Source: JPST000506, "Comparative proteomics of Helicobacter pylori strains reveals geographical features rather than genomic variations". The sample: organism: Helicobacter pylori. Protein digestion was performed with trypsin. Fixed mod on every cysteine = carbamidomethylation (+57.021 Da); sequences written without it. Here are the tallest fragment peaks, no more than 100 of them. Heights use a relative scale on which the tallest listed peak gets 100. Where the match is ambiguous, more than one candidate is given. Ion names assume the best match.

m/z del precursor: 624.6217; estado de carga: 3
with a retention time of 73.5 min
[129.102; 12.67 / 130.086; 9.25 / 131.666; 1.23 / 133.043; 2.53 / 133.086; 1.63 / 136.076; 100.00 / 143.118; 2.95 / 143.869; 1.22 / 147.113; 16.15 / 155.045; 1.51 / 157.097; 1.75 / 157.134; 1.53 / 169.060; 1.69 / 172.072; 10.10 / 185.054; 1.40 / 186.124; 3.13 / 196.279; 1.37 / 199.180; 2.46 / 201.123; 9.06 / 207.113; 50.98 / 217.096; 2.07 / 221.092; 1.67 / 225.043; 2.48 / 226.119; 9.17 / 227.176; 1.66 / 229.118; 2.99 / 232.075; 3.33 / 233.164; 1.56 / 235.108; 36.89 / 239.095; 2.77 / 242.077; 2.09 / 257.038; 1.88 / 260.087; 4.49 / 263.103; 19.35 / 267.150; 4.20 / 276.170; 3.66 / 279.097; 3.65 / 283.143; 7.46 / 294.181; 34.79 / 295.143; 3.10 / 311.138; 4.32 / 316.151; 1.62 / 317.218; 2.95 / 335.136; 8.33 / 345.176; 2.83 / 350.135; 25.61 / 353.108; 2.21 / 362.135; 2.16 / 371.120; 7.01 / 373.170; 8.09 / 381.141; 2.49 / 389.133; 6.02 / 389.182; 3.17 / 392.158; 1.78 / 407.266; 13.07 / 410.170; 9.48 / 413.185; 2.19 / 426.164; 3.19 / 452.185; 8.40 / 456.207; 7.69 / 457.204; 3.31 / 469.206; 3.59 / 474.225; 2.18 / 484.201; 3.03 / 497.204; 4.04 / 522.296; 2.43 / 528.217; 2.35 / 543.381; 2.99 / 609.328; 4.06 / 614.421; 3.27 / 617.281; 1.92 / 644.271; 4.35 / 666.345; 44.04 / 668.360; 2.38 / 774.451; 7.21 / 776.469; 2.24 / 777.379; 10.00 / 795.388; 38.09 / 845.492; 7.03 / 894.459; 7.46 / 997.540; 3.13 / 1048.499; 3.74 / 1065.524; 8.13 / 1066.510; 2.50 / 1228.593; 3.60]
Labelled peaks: y_1 +K = 147.113, y_2 +F = 294.181, y_3 +I = 407.266, y_4 +D = 522.296, y_5 +S = 609.328, y_6 +G = 666.345, y_7 +E = 795.388, y_8 +V = 894.459, y_10 +GN = 1065.524, y_11 +Y = 1228.593, b_2 +AY = 235.108, b_3 +D = 350.135, b_4 +F = 497.204, b_5 +F = 644.271, y_1-H2O = 129.102, y_1-NH3 = 130.086, y_2-H2O = 276.170, y_7-H2O = 777.379, y_10-NH3 = 1048.499, b_2-H2O = 217.096, a_2 = 207.113, a_4 = 469.206, GN internal = 172.072, VE-CO internal = 201.123, YG internal = 221.092, VE internal = 229.118, GSD-H2O internal = 242.077, GSD internal = 260.087, DF internal = 263.103, FF-CO internal = 267.150, YD internal = 279.097, FY-CO internal = 283.143, FF internal = 295.143, FY internal = 311.138, SDI internal = 316.151, YGN internal = 335.136, VEGS internal = 373.170, EGSD internal = 389.133, DFF internal = 410.170, YDF internal = 426.164, imm Y = 136.076
Candidate: AYDFFYGNVEGSDIFK [99%]
Mods: none
Formula: C89H118N18O27
Calculated monoisotopic mass: 1870.8414 Da
Precursor error: +1.0 ppm
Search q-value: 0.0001
Protein's organism: Helicobacter pylori
Neutral mass: 1870.843 Da
Order taken from the database: A1-Y2, G7-N8